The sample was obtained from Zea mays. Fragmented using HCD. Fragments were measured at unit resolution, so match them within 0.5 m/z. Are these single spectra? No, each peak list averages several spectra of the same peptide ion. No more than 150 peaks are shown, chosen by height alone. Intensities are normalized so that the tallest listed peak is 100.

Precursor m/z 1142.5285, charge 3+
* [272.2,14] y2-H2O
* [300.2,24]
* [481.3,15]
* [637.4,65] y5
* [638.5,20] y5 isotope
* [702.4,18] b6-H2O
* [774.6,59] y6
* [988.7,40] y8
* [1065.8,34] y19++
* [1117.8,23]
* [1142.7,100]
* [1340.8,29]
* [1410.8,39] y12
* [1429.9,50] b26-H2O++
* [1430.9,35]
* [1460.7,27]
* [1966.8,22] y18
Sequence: NFHTYGTLQSFYPDSAGEASTYTLHSIFDR [low, 60%]